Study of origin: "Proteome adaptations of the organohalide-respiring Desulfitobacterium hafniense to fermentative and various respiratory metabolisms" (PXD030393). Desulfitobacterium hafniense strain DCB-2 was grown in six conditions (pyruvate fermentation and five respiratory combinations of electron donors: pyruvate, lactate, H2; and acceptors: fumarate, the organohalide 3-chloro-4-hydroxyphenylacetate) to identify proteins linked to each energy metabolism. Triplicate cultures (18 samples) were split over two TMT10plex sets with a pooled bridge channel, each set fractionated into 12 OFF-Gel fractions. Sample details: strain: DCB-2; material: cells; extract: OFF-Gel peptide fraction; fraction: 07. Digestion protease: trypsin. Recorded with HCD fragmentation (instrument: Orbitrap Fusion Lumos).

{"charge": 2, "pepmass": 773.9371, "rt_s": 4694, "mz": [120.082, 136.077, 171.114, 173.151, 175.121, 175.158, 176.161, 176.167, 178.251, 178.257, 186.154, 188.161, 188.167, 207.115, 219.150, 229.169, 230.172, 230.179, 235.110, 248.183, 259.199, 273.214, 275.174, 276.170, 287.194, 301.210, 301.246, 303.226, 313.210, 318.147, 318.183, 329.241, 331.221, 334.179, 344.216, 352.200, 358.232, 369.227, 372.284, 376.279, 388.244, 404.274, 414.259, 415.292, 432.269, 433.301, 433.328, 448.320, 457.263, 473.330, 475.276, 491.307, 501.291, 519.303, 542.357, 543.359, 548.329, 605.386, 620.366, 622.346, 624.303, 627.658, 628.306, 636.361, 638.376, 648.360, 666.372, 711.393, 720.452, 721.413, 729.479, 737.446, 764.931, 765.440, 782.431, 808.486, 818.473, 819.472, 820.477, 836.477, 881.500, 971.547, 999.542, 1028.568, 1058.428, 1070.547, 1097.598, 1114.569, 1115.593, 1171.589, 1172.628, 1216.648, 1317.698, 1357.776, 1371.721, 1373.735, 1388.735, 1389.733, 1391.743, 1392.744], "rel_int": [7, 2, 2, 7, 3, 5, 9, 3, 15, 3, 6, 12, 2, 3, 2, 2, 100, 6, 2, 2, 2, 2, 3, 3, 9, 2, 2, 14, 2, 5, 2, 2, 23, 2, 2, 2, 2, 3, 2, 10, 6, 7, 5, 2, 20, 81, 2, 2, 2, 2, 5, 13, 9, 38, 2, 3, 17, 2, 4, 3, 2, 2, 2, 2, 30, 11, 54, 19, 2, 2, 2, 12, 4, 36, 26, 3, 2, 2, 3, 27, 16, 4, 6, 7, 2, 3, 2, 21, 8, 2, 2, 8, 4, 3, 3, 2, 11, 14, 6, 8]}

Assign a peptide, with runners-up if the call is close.
[TMT6plex]-TTSFVAYDGK[TMT6plex], probability 99%

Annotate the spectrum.
ion	m/z
immonium F	120.08
immonium Y	136.08
int(VA)	171.11
int(SF-CO)	207.12
cleaved tag	230.17
int(SF)	235.11
a1	303.23
int(FVA)	318.18
b1	331.22
int(SFV)	334.18
y1	376.28
a2	404.27
b2-H2O	414.26
y2-H2O	415.29
b2	432.27
y2	433.30
a3	491.31
b3-H2O	501.29
b3	519.30
y3	548.33
a4	638.38
b4-H2O	648.36
b4	666.37
y4	711.39
a5	737.45
p-H2O 2+	764.93
b5	765.44
y5	782.43
a6	808.49
b6-H2O	818.47
b6	836.48
y6	881.50
a7	971.55
b7	999.54
y7	1028.57
y8-H2O	1097.60
b8	1114.57
y8	1115.59
b9	1171.59
y9	1216.65

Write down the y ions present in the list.
y1, y2, y3, y4, y5, y6, y7, y8 and y9.

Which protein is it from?
Copper-exporting P-type ATPase (Dhaf_3727, B8FRI3), residues 771 to 780.

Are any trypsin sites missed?
None.

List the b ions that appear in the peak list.
b1, b2, b3, b4, b5, b6, b7, b8 and b9.